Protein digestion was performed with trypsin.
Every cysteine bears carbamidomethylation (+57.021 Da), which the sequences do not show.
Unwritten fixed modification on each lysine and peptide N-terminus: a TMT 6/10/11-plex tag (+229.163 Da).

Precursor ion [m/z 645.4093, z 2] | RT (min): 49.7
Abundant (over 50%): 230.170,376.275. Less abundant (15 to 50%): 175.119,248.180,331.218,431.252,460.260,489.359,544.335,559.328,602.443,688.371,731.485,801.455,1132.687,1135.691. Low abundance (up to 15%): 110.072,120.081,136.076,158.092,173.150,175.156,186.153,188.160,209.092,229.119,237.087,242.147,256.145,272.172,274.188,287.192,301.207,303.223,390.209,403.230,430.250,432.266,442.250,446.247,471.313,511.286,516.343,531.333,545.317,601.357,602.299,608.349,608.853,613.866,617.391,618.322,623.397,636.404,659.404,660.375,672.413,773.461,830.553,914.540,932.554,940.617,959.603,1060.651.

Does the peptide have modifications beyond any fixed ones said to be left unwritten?
No, none to report.

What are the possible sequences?
1. TEVELLK, probability 0.99

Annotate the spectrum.
230.170: tag ion
376.275: y1
688.371: b4
460.260: b2
801.455: b5
489.359: y2
331.218: b1
602.443: y3
559.328: b3
731.485: y4
914.540: b6
303.223: a1
830.553: y5
432.266: a2
531.333: a3
660.375: a4
959.603: y6
636.404: p-H2O^2
229.119: int EV
442.250: b2-H2O
773.461: a5

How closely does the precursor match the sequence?
Theoretical m/z 645.4077; mass error +2.5 ppm.

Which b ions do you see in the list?
b1, b2, b3, b4, b5 and b6.

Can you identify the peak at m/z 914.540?
The signal at m/z 914.540 is annotated b6: the first 6 residues (TEVELL), charge 1+.

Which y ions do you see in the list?
y1, y2, y3, y4, y5 and y6.